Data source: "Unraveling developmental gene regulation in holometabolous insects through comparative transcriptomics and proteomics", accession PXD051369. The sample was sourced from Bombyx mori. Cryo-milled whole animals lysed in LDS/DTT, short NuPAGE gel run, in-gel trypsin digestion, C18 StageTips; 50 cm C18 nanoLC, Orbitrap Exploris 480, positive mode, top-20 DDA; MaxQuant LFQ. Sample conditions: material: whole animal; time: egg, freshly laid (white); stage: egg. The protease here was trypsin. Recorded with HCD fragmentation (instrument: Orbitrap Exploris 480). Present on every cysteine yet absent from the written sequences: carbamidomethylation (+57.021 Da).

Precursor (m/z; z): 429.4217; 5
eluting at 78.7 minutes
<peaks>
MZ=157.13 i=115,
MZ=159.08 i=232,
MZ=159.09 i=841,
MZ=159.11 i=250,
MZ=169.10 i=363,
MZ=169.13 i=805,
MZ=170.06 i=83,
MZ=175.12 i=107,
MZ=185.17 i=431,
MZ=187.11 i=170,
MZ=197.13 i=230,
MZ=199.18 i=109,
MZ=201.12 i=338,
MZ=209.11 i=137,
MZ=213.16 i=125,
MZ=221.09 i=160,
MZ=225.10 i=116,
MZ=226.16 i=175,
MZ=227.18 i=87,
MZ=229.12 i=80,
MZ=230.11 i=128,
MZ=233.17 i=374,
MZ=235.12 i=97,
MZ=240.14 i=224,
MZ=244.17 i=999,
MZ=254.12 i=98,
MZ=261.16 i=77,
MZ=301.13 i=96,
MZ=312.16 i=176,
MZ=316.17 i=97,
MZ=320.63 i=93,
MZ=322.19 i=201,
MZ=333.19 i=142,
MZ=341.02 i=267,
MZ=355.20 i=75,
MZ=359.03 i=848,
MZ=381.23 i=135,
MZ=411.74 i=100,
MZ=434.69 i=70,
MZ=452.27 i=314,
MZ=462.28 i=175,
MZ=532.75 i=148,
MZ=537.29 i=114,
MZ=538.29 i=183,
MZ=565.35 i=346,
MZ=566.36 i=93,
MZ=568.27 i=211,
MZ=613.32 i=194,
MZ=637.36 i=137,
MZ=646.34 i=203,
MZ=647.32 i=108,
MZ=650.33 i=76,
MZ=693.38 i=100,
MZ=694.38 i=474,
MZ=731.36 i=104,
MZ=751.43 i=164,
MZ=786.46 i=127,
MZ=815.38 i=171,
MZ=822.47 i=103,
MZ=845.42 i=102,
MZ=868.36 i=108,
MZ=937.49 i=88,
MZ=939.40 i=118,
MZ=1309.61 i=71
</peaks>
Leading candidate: VSAPVN(+0.98)LYHSHDAWLAHPK (95%)
Mods: deamidation on N6
Monoisotopic mass: 2142.0647 Da
Error: +3.5 ppm
Matched intensity: 37%
Organism: Bombyx mori
Ions assigned: Imm-W at 159.09; a2 at 159.11; b2-H2O at 169.10; b2 at 187.11; y2-H2O at 226.16; b3-H2O at 240.14; y2 at 244.17; int. PVN(+0.98) at 312.16; int. LAH at 322.19; b4 at 355.20; y3 at 381.23; y7++ at 411.74; y4 at 452.27; y5 at 565.35; y12++ at 731.36; y6 at 751.43; y7 at 822.47; y14++ at 845.42; y8 at 937.49